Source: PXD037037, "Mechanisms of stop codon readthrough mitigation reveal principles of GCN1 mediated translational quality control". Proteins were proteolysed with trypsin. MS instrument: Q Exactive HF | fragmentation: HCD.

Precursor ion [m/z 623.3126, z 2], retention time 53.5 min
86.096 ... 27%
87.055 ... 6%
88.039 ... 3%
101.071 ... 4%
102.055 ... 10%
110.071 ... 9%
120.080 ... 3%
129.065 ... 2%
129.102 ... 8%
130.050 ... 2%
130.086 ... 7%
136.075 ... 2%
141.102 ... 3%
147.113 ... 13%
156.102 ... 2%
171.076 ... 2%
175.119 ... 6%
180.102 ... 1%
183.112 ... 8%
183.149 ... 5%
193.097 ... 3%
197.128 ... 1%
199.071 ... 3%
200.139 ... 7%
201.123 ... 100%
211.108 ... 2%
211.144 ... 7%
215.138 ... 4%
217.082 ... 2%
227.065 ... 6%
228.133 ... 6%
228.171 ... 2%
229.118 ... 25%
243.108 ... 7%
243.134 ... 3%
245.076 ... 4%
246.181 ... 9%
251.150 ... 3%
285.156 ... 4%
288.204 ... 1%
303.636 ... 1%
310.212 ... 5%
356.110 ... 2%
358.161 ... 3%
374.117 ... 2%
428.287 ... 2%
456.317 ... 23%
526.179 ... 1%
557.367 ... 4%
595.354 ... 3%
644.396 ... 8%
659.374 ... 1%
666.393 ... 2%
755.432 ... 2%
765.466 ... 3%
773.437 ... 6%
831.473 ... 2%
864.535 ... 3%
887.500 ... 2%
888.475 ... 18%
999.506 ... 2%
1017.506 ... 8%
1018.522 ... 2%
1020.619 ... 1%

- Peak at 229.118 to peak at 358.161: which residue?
  Peak-to-peak difference 129.043; matches glutamate (E), residue mass 129.043.

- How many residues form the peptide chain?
  Residues: 11.

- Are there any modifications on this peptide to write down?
  Negative.

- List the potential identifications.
  1) DLEDESTPIVK [secure, 99%]

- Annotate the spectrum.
  201.123 (a2); 86.096 (immonium L/I); 229.118 (b2); 456.317 (y4); 147.113 (y1); 102.055 (immonium E); 246.181 (y2); 644.396 (y6); 1017.506 (y9); 129.102 (y1-H2O); 130.086 (y1-NH3); 211.144 (int(PI)); 773.437 (y7); 227.065 (int(ED-H2O)); 183.149 (int(PI-CO)); 310.212 (int(PIV)); 245.076 (int(ED)); 557.367 (y5); 215.138 (int(LE-CO)); 199.071 (int(ES-H2O)); 88.039 (a1); 358.161 (b3); 243.134 (int(LE)); 999.506 (y9-H2O); 217.082 (int(ES)); 755.432 (y7-H2O); 356.110 (int(EDE-H2O)); 228.171 (y2-H2O); 211.108 (b2-H2O); 374.117 (int(EDE))

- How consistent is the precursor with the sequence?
  From the calculated m/z, 623.3141, an error of -2.4 ppm follows.

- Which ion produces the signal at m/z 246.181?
  m/z 246.181 represents y2, namely the last 2 residues (VK), charge 1+.